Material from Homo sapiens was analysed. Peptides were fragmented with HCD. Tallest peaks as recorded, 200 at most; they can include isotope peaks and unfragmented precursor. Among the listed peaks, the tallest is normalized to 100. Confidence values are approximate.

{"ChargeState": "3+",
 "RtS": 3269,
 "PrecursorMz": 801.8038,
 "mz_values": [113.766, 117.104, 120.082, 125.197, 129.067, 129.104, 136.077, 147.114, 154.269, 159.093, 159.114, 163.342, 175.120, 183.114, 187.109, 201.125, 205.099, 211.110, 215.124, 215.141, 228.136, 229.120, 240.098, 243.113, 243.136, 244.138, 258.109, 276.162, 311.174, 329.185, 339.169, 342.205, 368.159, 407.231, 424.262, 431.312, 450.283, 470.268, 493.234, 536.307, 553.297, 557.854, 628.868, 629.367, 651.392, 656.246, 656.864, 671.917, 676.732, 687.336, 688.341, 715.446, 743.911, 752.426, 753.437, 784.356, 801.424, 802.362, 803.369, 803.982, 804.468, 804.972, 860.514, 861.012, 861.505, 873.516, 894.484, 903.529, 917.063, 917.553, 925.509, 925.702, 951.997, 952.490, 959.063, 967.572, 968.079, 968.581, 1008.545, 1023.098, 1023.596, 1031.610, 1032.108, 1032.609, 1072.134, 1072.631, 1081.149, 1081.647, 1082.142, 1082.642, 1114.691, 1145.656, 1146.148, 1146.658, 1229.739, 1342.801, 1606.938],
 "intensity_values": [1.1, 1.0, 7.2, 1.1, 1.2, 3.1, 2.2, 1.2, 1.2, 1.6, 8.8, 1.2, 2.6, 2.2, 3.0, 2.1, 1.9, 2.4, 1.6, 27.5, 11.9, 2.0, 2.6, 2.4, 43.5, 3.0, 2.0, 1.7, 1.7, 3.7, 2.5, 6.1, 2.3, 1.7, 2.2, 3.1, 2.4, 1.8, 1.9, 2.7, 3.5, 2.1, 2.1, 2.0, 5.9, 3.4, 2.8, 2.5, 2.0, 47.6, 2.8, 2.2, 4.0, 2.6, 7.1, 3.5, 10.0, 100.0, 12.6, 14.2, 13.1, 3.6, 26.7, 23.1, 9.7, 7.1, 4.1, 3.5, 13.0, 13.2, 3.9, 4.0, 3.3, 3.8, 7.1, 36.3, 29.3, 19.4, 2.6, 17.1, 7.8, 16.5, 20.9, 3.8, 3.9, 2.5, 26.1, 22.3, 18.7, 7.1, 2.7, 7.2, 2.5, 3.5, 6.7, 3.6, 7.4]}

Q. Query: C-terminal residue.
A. K, that is, lysine.

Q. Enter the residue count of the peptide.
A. 20 residues in total.

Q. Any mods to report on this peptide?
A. None.

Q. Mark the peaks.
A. [(147.11, "y1+"), (431.31, "y3+"), (873.52, "y7+"), (1114.69, "y9+"), (557.85, "y9++"), (1229.74, "y10+"), (1342.80, "y11+"), (671.92, "y11++"), (753.44, "y12++"), (1606.94, "y13+"), (803.98, "y13++"), (860.51, "y14++"), (917.06, "y15++"), (967.57, "y16++"), (1031.61, "y17++"), (1081.15, "y18++"), (1145.66, "y19++"), (243.14, "b2+"), (342.21, "b3+"), (470.27, "b4+"), (129.10, "y1-H2O+"), (959.06, "y16-NH3++"), (1023.10, "y17-NH3++"), (1072.13, "y18-H2O++"), (553.30, "b5-H2O+"), (215.14, "a2+"), (201.13, "int. EV-CO"), (211.11, "int. EV-H2O"), (228.14, "int. VQ"), (229.12, "int. EV"), (311.17, "int. VQT-H2O"), (329.19, "int. VQT"), (493.23, "int. TYID"), (136.08, "imm(Y)"), (244.14, "b2+ isotope"), (861.01, "y14++ isotope"), (968.08, "y16++ isotope"), (968.58, "y16++ 2nd isotope"), (1023.60, "y17-NH3++ isotope"), (1032.11, "y17++ isotope"), (1032.61, "y17++ 2nd isotope"), (1072.63, "y18-H2O++ isotope"), (1081.65, "y18++ isotope"), (1082.14, "y18++ 2nd isotope"), (1082.64, "y18++ 3rd isotope"), (1146.15, "y19++ isotope"), (1146.66, "y19++ 2nd isotope")]

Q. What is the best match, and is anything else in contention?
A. IEVQTLITYIDLKEALEKRK 99%